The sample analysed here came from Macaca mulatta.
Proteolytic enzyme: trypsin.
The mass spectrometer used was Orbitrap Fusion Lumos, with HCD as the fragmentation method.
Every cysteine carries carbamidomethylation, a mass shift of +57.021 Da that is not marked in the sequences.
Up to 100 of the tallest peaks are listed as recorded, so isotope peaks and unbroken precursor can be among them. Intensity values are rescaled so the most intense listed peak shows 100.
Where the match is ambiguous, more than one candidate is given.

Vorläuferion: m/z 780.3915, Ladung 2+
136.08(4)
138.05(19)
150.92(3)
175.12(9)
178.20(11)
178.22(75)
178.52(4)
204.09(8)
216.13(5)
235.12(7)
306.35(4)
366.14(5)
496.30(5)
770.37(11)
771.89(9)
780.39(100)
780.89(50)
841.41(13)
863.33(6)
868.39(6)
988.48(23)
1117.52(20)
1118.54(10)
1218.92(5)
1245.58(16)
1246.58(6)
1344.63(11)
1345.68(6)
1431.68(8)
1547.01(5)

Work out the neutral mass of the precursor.
1558.768 Da, which is the difference m/z − 1.00728 multiplied by 2.

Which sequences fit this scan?
KSVQEFANCHLAR
Conf.: 99%
Other possibilities: none

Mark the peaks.
175.12 = y1; 496.30 = y4; 770.37 = y6; 841.41 = y7; 988.48 = y8; 1117.52 = y9; 1245.58 = y10; 1431.68 = y12; 216.13 = b2; 780.39 = precursor++; 780.89 = precursor++ iso1; 1246.58 = y10 iso1

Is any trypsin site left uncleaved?
The number of missed sites is 1: after K1.

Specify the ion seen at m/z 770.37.
m/z 770.37, ion y6, the last 6 residues (NCHLAR), charge 1+.

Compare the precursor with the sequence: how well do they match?
Theoretical m/z 780.3910; mass error +0.6 ppm.